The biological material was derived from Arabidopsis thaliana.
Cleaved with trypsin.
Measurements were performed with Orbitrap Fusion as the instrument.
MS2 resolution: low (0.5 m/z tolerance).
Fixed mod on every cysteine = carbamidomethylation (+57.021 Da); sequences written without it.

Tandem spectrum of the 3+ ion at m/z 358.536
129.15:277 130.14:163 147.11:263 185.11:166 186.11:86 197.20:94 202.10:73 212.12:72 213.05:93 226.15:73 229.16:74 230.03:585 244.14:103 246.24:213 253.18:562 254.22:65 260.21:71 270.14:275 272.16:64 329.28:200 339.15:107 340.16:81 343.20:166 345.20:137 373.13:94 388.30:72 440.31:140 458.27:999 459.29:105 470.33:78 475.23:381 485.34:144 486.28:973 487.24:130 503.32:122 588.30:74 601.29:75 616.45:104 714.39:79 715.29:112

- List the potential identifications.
  RDGEELKVK
Estimated confidence: 0.98

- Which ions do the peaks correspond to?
  - y1, 147.11
- y2, 246.24
- y5, 616.45
- y6²⁺, 373.13
- b2, 272.16
- b3, 329.28
- b4, 458.27
- b4²⁺, 230.03
- y2-NH3, 229.16
- y4-NH3, 470.33
- a1 or y1-H2O, 129.15
- a2 or y4²⁺, 244.14

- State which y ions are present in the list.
  y1, y2, y5 and y6.

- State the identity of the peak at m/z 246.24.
  m/z 246.24 represents y2, namely the last 2 residues (VK), charge 1+.